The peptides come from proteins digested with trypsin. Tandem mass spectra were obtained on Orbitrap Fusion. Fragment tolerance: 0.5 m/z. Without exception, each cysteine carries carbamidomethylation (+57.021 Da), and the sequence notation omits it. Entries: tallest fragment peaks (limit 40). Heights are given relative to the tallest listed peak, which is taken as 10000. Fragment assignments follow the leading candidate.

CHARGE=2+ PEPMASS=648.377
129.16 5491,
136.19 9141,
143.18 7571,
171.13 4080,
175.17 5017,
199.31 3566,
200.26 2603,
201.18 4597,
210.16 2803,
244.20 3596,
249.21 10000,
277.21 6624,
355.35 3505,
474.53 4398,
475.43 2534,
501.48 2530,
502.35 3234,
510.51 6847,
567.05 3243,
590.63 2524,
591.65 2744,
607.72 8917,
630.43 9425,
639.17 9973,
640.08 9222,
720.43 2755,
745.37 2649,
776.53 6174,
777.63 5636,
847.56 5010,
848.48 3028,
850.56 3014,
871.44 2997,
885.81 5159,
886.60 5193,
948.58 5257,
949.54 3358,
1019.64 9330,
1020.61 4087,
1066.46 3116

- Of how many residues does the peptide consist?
  Residues: 11.

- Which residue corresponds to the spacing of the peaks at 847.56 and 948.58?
  The interval measures 101.02 and matches threonine (T), residue mass 101.05.

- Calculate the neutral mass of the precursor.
  1294.739 Da, the result of (m/z minus 1.00728) times 2.

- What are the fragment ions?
  * 175.17 = y1 +R
* 776.53 = y6
* 847.56 = y7 +A
* 948.58 = y8 +T
* 1019.64 = y9 +A
* 510.51 = y9 2+
* 567.05 = y10 2+ +L
* 277.21 = b2 +YL
* 501.48 = y9-H2O 2+
* 502.35 = b5-H2O
* 249.21 = a2
* 639.17 = precursor-H2O 2+
* 848.48 = y7 13C
* 949.54 = y8 13C
* 1020.61 = y9 13C

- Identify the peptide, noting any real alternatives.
  YLATAFIVNKR
Chance of being right: 0.99

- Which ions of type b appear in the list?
  b2.